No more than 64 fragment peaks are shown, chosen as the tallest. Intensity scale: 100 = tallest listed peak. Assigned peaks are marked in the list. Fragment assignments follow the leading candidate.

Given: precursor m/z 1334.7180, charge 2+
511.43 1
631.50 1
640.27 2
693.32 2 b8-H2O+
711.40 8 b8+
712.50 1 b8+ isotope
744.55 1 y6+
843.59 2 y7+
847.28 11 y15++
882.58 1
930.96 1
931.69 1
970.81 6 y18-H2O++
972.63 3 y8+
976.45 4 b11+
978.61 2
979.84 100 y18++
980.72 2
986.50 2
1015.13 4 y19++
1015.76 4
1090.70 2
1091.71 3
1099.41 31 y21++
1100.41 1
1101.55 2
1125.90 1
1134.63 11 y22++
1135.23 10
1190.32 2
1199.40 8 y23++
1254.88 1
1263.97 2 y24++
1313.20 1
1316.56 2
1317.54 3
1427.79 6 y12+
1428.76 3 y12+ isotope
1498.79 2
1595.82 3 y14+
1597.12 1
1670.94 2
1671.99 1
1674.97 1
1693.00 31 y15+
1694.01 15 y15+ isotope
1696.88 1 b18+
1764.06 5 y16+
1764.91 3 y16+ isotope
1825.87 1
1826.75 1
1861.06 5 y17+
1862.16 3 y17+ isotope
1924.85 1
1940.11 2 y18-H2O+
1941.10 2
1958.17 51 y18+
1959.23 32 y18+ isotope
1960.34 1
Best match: AAEEAPAAPPAPPAPTKEEVLLTEIR (prob. 99%)
Calculated monoisotopic mass: 2667.4119 Da; Error: +3.6 ppm; Explained intensity: 86%; Backbone bonds with an ion: 14 of 25; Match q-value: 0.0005; Taxon: Bacteroides thetaiotaomicron; Observed mass: 2667.421 Da; Residues the ladder does not order: P6-A7, P13-A14, P15-E18, L21-R26

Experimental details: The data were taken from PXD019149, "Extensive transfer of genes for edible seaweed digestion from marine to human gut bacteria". The sample was taken from Bacteroides thetaiotaomicron. Sample details: strain: 3731. Digestion of the proteins employed trypsin. Instrument: LTQ Orbitrap Classic (fragmentation by CID). Expect fragment mass errors of up to 0.5 m/z.